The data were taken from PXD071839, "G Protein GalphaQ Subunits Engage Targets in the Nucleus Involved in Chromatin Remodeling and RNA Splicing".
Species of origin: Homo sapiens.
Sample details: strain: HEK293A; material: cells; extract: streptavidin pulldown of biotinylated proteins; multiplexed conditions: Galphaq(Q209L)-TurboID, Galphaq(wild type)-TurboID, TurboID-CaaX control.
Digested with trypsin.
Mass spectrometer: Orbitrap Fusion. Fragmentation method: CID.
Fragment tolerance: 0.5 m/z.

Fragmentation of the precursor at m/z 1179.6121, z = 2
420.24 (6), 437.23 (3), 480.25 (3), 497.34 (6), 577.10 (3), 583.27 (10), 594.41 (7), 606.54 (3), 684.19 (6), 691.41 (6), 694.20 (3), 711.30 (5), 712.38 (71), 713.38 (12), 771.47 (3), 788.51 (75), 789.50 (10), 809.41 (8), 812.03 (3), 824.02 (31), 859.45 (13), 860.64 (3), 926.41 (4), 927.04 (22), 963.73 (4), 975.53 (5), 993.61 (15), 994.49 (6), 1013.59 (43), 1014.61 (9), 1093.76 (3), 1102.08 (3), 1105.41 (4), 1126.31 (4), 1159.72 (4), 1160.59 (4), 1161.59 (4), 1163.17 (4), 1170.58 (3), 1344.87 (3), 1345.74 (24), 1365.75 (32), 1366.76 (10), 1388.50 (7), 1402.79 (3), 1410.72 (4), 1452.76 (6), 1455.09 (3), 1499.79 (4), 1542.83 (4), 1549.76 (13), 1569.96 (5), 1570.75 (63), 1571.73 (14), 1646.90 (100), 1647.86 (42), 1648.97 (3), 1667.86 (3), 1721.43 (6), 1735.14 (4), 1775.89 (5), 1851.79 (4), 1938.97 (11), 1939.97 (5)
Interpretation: (tmtpro)-DYEPPSPSPAPGAPPPPPQR, probability 99%
Elemental formula: C101[13C]7H161N25[15N]2O32; Calculated monoisotopic mass: 2357.1977 Da; Precursor error: +5.1 ppm; Intensity explained: 85%; Species: Homo sapiens; Neutral mass: 2357.210 Da; Order not fixed by the main ion series: P7-A10, P11-G12, P17-R20
Peak labels: 420.24 -> b1+ | 480.25 -> y4-NH3+ | 497.34 -> y4+ | 583.27 -> b2+ | 594.41 -> y5+ | 691.41 -> y6+ | 712.38 -> b3+ | 713.38 -> b3+ 13C | 771.47 -> y7-NH3+ | 788.51 -> y7+ | 789.50 -> y7+ 13C | 809.41 -> b4+ | 824.02 -> y17++ | 859.45 -> y8+ | 860.64 -> y8+ 13C | 975.53 -> b6-H2O+ | 993.61 -> b6+ | 994.49 -> b6+ 13C | 1013.59 -> y10+ | 1014.61 -> y10+ 13C | 1159.72 -> b8-H2O+ | 1160.59 -> b8-NH3+ | 1170.58 -> p-H2O++ | 1345.74 -> b10+ | 1365.75 -> y14+ | 1366.76 -> y14+ 13C | 1452.76 -> y15+ | 1499.79 -> b12+ | 1542.83 -> a13+ | 1549.76 -> y16+ | 1570.75 -> b13+ | 1571.73 -> b13+ 13C | 1646.90 -> y17+ | 1647.86 -> y17+ 13C | 1667.86 -> b14+ | 1775.89 -> y18+ | 1938.97 -> y19+ | 1939.97 -> y19+ 13C